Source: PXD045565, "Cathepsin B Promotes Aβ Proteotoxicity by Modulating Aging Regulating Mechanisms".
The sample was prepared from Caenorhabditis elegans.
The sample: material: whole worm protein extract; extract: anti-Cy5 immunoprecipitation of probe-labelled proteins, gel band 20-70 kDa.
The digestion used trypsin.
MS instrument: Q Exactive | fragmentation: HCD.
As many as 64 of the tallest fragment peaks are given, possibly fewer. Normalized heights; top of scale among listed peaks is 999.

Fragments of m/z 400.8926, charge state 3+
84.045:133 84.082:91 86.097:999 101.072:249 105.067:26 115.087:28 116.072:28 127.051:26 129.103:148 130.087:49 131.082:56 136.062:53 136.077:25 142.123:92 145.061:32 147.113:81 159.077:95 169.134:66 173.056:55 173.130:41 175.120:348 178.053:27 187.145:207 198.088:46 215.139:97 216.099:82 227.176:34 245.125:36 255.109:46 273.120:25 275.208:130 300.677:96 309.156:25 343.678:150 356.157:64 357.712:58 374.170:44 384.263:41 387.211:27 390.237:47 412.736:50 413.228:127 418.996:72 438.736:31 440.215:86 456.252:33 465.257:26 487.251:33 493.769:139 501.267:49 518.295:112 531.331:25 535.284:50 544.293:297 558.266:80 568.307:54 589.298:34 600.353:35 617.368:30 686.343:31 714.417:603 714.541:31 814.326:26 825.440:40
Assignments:
m/z 147.113: y1
m/z 275.208: y2
m/z 390.237: y3
m/z 518.295: y4
m/z 617.368: y5
m/z 714.417: y6
m/z 357.712: y6²⁺
m/z 465.257: y8²⁺
m/z 493.769: y9²⁺
m/z 544.293: y10²⁺
m/z 215.139: b2
m/z 487.251: b5
m/z 129.103: y1-H2O
m/z 130.087: y1-NH3
m/z 501.267: y4-NH3
m/z 825.440: y7-NH3
m/z 412.736: y7-H2O²⁺
m/z 413.228: y7-NH3²⁺
m/z 456.252: y8-H2O²⁺
m/z 535.284: y10-H2O²⁺
m/z 187.145: a2
m/z 127.051: internal GS-H2O
m/z 131.082: internal TG-CO
m/z 145.061: internal GS
m/z 159.077: internal TG
m/z 198.088: internal SQ-H2O
m/z 216.099: internal SQ
m/z 255.109: internal GSQ-H2O
m/z 273.120: internal GSQ
m/z 374.170: internal TGSQ
m/z 440.215: internal PVQD
m/z 568.307: internal PVQDK
m/z 84.045: imm. Q-NH3
m/z 84.082: imm. K-NH3
m/z 86.097: imm. L/I
m/z 101.072: imm. Q
Possible sequences:
  ITGSQPVQDKK - firm
Mods: none
Error: +4.1 ppm
Protein match: RAB family (rab-1, Q9UAQ6)
Taxon: Caenorhabditis elegans
Precursor neutral mass: 1199.656 Da
Order not shown by the fragments: S4-Q5